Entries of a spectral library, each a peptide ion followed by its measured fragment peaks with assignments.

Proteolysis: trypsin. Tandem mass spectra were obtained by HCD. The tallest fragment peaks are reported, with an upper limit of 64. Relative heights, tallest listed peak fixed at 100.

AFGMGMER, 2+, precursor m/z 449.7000
m/z:120.081 | i:100.0 | assignment:imm(F)
m/z:680.286 | i:95.7 | assignment:y6
m/z:191.118 | i:63.6 | assignment:a2
m/z:492.223 | i:25.5 | assignment:y4
m/z:129.102 | i:22.1
m/z:175.119 | i:14.8 | assignment:y1
m/z:276.134 | i:13.9 | assignment:b3
m/z:623.265 | i:13.4 | assignment:y5
m/z:110.071 | i:12.6
m/z:219.113 | i:11.7 | assignment:b2
m/z:399.247 | i:10.0
m/z:700.435 | i:7.6
m/z:827.356 | i:7.3 | assignment:y7
m/z:227.280 | i:6.8
m/z:235.119 | i:6.8
m/z:663.261 | i:6.6 | assignment:y6-NH3
m/z:629.398 | i:4.9
m/z:104.053 | i:4.9 | assignment:imm(M)
m/z:475.197 | i:4.8 | assignment:y4-NH3
m/z:287.135 | i:4.7 | assignment:y2-NH3
m/z:113.071 | i:4.6
m/z:246.091 | i:4.0 | assignment:internal GMG
m/z:749.367 | i:3.7
m/z:147.113 | i:3.5
m/z:419.173 | i:3.4
m/z:205.097 | i:3.3 | assignment:internal FG
m/z:166.062 | i:3.2
m/z:161.075 | i:3.1 | assignment:internal GM-CO
m/z:645.250 | i:3.1
m/z:171.113 | i:2.8
m/z:177.103 | i:2.7 | assignment:internal FG-CO
m/z:141.103 | i:2.7
m/z:341.193 | i:2.6
m/z:214.119 | i:2.6
m/z:269.125 | i:2.6
m/z:301.133 | i:2.5
m/z:189.069 | i:2.4 | assignment:internal GM
m/z:227.265 | i:2.1
m/z:186.124 | i:2.0
m/z:130.087 | i:1.9
m/z:204.134 | i:1.7
m/z:418.176 | i:1.7 | assignment:y3-NH3
m/z:195.088 | i:1.7
m/z:368.194 | i:1.7
m/z:430.176 | i:1.6
m/z:797.488 | i:1.6
m/z:261.090 | i:1.6 | assignment:internal ME
m/z:331.178 | i:1.5
m/z:456.224 | i:1.5
m/z:555.288 | i:1.5
m/z:377.133 | i:1.5 | assignment:internal GMGM
m/z:435.203 | i:1.5 | assignment:y3
m/z:317.217 | i:1.5
m/z:115.087 | i:1.4
m/z:537.279 | i:1.4
m/z:158.092 | i:1.3 | assignment:y1-NH3
m/z:127.087 | i:1.3
m/z:320.109 | i:1.3 | assignment:internal MGM
m/z:116.071 | i:1.3
m/z:253.093 | i:1.3
m/z:312.135 | i:1.3 | assignment:y5(2+)
m/z:606.246 | i:1.2
m/z:123.447 | i:1.2
m/z:159.113 | i:1.2
ID confidence: very strong, 99%

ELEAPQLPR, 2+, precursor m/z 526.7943
m/z:610.367 | i:100.0 | assignment:y5
m/z:215.139 | i:48.7 | assignment:a2
m/z:810.448 | i:46.1 | assignment:y7
m/z:681.404 | i:36.3 | assignment:y6
m/z:197.129 | i:32.7
m/z:305.687 | i:28.7 | assignment:y5(2+)
m/z:102.055 | i:28.1 | assignment:a1
m/z:225.124 | i:20.0 | assignment:b2-H2O
m/z:272.172 | i:17.4 | assignment:y2
m/z:354.166 | i:16.4 | assignment:b3-H2O
m/z:243.134 | i:15.1 | assignment:b2
m/z:226.119 | i:12.5 | assignment:internal PQ
m/z:385.256 | i:9.8 | assignment:y3
m/z:513.315 | i:9.2 | assignment:y4
m/z:110.071 | i:8.0
m/z:201.087 | i:6.8 | assignment:internal EA
m/z:339.203 | i:6.1 | assignment:internal PQL
m/z:255.145 | i:5.3 | assignment:y2-NH3
m/z:372.177 | i:5.3 | assignment:b3
m/z:326.171 | i:5.2
m/z:297.174 | i:5.0 | assignment:y5-NH3(2+)
m/z:175.119 | i:4.9 | assignment:y1
m/z:792.437 | i:4.8 | assignment:y7-H2O
m/z:115.087 | i:4.2
m/z:132.102 | i:4.0
m/z:578.312 | i:3.7
m/z:593.340 | i:3.4 | assignment:y5-NH3
m/z:120.081 | i:3.3
m/z:465.227 | i:2.8
m/z:233.149 | i:2.5
m/z:314.172 | i:2.5 | assignment:internal LEA
m/z:155.081 | i:2.4
m/z:141.066 | i:2.4
m/z:129.066 | i:2.3
m/z:131.082 | i:2.3
m/z:156.077 | i:2.3
m/z:707.357 | i:2.2
m/z:173.092 | i:2.2 | assignment:internal EA-CO
m/z:334.188 | i:2.0
m/z:368.229 | i:2.0 | assignment:y3-NH3
m/z:187.144 | i:1.9
m/z:297.155 | i:1.9 | assignment:internal APQ
m/z:496.288 | i:1.9 | assignment:y4-NH3
m/z:129.102 | i:1.7
m/z:130.050 | i:1.7
m/z:300.191 | i:1.7
m/z:227.283 | i:1.6
m/z:170.118 | i:1.6
m/z:147.113 | i:1.6
m/z:101.071 | i:1.6 | assignment:imm(Q)
m/z:115.050 | i:1.6
m/z:158.056 | i:1.6
m/z:820.439 | i:1.6
m/z:341.206 | i:1.5 | assignment:y6(2+)
m/z:198.123 | i:1.4 | assignment:internal PQ-CO
m/z:663.396 | i:1.4
m/z:141.102 | i:1.3 | assignment:internal AP-CO
m/z:923.535 | i:1.2 | assignment:y8
m/z:187.071 | i:1.2
m/z:183.077 | i:1.2 | assignment:internal EA-H2O
m/z:169.097 | i:1.2 | assignment:internal AP
m/z:227.175 | i:1.2
m/z:227.267 | i:1.1
m/z:691.395 | i:1.1
ID confidence: strong, 90%

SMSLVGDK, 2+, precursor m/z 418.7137
m/z:143.082 | i:100.0
m/z:175.119 | i:65.9
m/z:110.071 | i:64.5
m/z:120.081 | i:50.5
m/z:565.309 | i:49.0
m/z:129.102 | i:45.6 | assignment:y1-H2O
m/z:618.346 | i:45.4 | assignment:y6
m/z:191.085 | i:44.3 | assignment:a2
m/z:147.113 | i:39.7 | assignment:y1
m/z:319.162 | i:32.3 | assignment:y3
m/z:136.076 | i:28.0
m/z:104.053 | i:23.7 | assignment:imm(M)
m/z:130.086 | i:19.9 | assignment:y1-NH3
m/z:173.129 | i:16.5
m/z:270.124 | i:15.5
m/z:303.177 | i:14.3
m/z:159.113 | i:13.9
m/z:101.071 | i:13.3
m/z:201.124 | i:13.0
m/z:262.140 | i:12.3 | assignment:y2
m/z:115.087 | i:12.0
m/z:246.144 | i:11.4
m/z:102.055 | i:11.1
m/z:158.093 | i:10.7
m/z:219.080 | i:10.6 | assignment:b2
m/z:227.275 | i:10.4
m/z:219.150 | i:10.3
m/z:548.282 | i:10.2
m/z:173.092 | i:10.1
m/z:555.300 | i:9.9
m/z:226.119 | i:9.8
m/z:130.065 | i:9.6
m/z:371.205 | i:9.2
m/z:133.061 | i:9.2
m/z:440.273 | i:8.6
m/z:268.165 | i:8.5
m/z:175.054 | i:8.4
m/z:531.312 | i:8.2 | assignment:y5
m/z:661.348 | i:8.2
m/z:116.071 | i:8.1
m/z:447.220 | i:7.5
m/z:347.204 | i:7.3
m/z:272.124 | i:7.3 | assignment:internal VGD
m/z:421.728 | i:7.2
m/z:156.077 | i:7.2
m/z:187.144 | i:7.1
m/z:251.150 | i:6.9
m/z:159.077 | i:6.7
m/z:401.197 | i:6.7
m/z:127.050 | i:6.6
m/z:191.118 | i:6.5
m/z:244.129 | i:6.4 | assignment:y2-H2O
m/z:229.118 | i:6.3
m/z:654.369 | i:6.3
m/z:741.399 | i:6.2
m/z:187.108 | i:6.1
m/z:246.182 | i:6.1
m/z:580.326 | i:6.1
m/z:590.315 | i:5.8
m/z:261.098 | i:5.8
m/z:189.087 | i:5.8
m/z:383.168 | i:5.6
m/z:589.338 | i:5.5
m/z:400.227 | i:5.4
ID confidence: very strong, 98%

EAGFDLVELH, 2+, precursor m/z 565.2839
m/z:120.081 | i:100.0 | assignment:imm(F)
m/z:156.077 | i:72.5 | assignment:y1
m/z:173.092 | i:34.8 | assignment:a2
m/z:269.161 | i:30.9 | assignment:y2
m/z:183.077 | i:28.5 | assignment:b2-H2O
m/z:177.102 | i:28.5 | assignment:internal GF-CO
m/z:110.071 | i:25.8 | assignment:imm(H)
m/z:320.124 | i:21.7 | assignment:internal GFD
m/z:155.082 | i:17.7
m/z:725.383 | i:17.1 | assignment:y6
m/z:497.272 | i:16.7 | assignment:y4
m/z:398.204 | i:15.4 | assignment:y3
m/z:229.118 | i:15.2 | assignment:internal DL
m/z:102.055 | i:14.6 | assignment:a1
m/z:380.193 | i:12.8 | assignment:y3-H2O
m/z:175.119 | i:12.5
m/z:227.275 | i:11.6
m/z:610.355 | i:10.9 | assignment:y5
m/z:205.097 | i:9.5 | assignment:internal GF
m/z:502.193 | i:9.5 | assignment:b5-H2O
m/z:359.171 | i:9.4
m/z:457.229 | i:9.3 | assignment:internal DLVE
m/z:159.092 | i:8.7
m/z:201.088 | i:7.9 | assignment:b2
m/z:185.165 | i:7.9 | assignment:internal LV-CO
m/z:251.150 | i:7.8 | assignment:y2-H2O
m/z:212.104 | i:7.3
m/z:342.202 | i:7.3 | assignment:internal LVE
m/z:201.124 | i:6.7 | assignment:internal DL-CO
m/z:104.053 | i:6.7
m/z:929.468 | i:6.5 | assignment:y8
m/z:129.102 | i:6.5
m/z:263.103 | i:6.3 | assignment:internal FD
m/z:749.826 | i:6.2
m/z:136.076 | i:6.1
m/z:328.187 | i:6.0 | assignment:internal DLV
m/z:258.109 | i:6.0 | assignment:b3
m/z:147.113 | i:5.7
m/z:213.160 | i:5.5 | assignment:internal LV
m/z:387.165 | i:5.4 | assignment:b4-H2O
m/z:130.086 | i:4.6
m/z:547.299 | i:4.3
m/z:130.065 | i:3.9
m/z:173.056 | i:3.8
m/z:215.139 | i:3.6
m/z:391.161 | i:3.6 | assignment:internal AGFD
m/z:570.315 | i:3.5
m/z:358.163 | i:3.5
m/z:717.382 | i:3.5
m/z:101.071 | i:3.4
m/z:773.471 | i:3.3
m/z:143.118 | i:3.3
m/z:317.194 | i:3.0
m/z:456.190 | i:3.0
m/z:173.128 | i:2.9
m/z:532.275 | i:2.8
m/z:167.081 | i:2.8
m/z:157.134 | i:2.7
m/z:158.092 | i:2.6
m/z:230.078 | i:2.6
m/z:772.466 | i:2.5
m/z:200.139 | i:2.4
m/z:405.213 | i:2.4
m/z:197.129 | i:2.4
ID confidence: very strong, 99%